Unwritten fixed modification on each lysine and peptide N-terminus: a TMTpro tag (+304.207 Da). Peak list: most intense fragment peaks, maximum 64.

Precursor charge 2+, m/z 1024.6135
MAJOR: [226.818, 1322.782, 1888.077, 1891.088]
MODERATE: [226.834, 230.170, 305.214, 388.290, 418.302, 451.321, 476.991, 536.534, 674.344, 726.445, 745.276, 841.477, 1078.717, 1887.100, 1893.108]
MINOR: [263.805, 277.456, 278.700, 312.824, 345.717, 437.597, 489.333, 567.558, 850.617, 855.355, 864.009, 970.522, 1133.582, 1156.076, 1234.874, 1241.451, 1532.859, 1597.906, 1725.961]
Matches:
- LKEVEDQFK	confident, 99%
PTMs: only the fixed ones; Molecular formula: C75[13C]21H157N15[15N]6O26; Theoretical neutral mass: 2047.2135 Da; Bond coverage: 6 of 8; From protein: Ribonuclease Y 1 (rny1, Q6MNQ3); Order not fixed by the main ion series: E3-V4, Q7-F8
What each peak is: 305.214 [intact tag], 418.302 [b1], 451.321 [y1], 726.445 [y3], 841.477 [y4], 850.617 [b2], 970.522 [y5], 1078.717 [b4], 1322.782 [b6], 1597.906 [b8]

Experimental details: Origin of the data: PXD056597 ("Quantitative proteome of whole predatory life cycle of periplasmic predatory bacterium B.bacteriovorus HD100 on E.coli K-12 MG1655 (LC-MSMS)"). Material from Bdellovibrio bacteriovorus HD100 was analysed. Sample conditions: strain: HD100 and K-12 MG1655; material: cell pellet; genotype: wild type; medium: Ca/HEPES buffer. Protease for the digest: trypsin. The instrument was Orbitrap Fusion Lumos.